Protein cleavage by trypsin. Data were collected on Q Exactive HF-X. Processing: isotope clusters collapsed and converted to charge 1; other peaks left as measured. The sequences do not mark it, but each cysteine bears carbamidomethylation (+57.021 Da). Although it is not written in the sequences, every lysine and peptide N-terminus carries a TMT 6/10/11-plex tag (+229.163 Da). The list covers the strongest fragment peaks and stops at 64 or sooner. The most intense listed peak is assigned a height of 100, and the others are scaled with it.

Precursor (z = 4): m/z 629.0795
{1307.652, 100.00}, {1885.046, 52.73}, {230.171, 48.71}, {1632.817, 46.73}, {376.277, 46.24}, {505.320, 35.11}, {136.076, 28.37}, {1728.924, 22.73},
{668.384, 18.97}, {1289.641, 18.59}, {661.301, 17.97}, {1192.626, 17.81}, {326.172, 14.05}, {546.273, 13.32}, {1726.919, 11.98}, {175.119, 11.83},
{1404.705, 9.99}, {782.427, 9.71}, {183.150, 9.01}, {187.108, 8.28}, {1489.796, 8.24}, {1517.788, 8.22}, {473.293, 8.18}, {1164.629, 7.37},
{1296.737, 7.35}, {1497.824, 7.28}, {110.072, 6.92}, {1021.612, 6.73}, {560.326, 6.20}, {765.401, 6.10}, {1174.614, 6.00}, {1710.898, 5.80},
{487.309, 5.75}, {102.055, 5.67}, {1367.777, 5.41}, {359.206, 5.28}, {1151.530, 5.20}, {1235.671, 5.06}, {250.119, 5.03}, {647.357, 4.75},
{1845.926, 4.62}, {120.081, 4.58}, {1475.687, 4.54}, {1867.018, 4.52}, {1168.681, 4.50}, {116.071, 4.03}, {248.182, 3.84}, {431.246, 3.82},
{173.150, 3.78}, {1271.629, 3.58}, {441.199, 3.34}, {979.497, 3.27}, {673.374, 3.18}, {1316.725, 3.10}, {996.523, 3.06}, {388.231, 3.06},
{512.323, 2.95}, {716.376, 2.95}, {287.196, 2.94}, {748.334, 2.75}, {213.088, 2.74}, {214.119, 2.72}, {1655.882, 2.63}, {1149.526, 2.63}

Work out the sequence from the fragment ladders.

A precursor at m/z 629.0795 with charge 4+ means a neutral mass of 2512.289 Da.

The y series goes from the C-terminus, and its starting value is water plus a proton (19.018):
y1 376.277: +357.259 = K(+229.16)
y2 505.320: +129.043 = E
y3 668.384: +163.064 = Y
y4 782.427: +114.043 = N
y6 996.523: +214.096 = a gap that fits D + V (order open)
Step from the final y ion to the whole peptide (MH+): 1516.77 = an unresolved gap

b series | from N-terminus | start H+ (1.007):
b1 287.196: +286.189 = G with the terminal +229.16
b3 431.246: +144.050 = a gap that fits G + S (order open)
b4 546.273: +115.027 = D
b5 661.301: +115.028 = D
b6 748.334: +87.033 = S
b8 1192.626: +444.292 = a gap that fits K(+229.16) + S (order open)
b9 1307.652: +115.026 = D
b10 1404.705: +97.053 = P
b11 1517.788: +113.083 = L/I
b12 1632.817: +115.029 = D
b14 1845.926: +213.109 = a gap that fits G + R, or N + V (order open)
Between the last b ion and the whole peptide (MH+ - H2O): 649.36 = an unresolved gap

Between the cleavages of b 1632.817 and y 782.427, by the precursor mass: 99.06 = V

From these steps alone: G[gap 144.050]DDS[gap 444.292]DPLDVNYEK. L = Leu or Ile.

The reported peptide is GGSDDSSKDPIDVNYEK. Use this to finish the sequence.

- GS: calculated 144.053, observed 144.050
- SK(tmt): calculated 444.290, observed 444.292
The peptide's calculated mass is 2512.290 Da.

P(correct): 0.99
Marked peaks: 1307.652 b9, 230.171 cleaved tag, 1632.817 b12, 376.277 y1, 505.320 y2, 136.076 imm(Y), 668.384 y3, 1289.641 b9-H2O, 661.301 b5, 1192.626 b8, 326.172 int. DPI, 546.273 b4, 1404.705 b10, 782.427 y4, 1489.796 a11, 1517.788 b11, 473.293 int. KD, 1164.629 a8, 560.326 y10³⁺, 765.401 y4-NH3, 1174.614 b8-H2O, 487.309 y2-H2O, 102.055 imm(E), 647.357 int. DSSK, 1845.926 b14, 431.246 b3, 441.199 int. DPID, 979.497 y6-NH3, 996.523 y6, 287.196 b1, 748.334 b6, 213.088 int. DP, 214.119 int. VN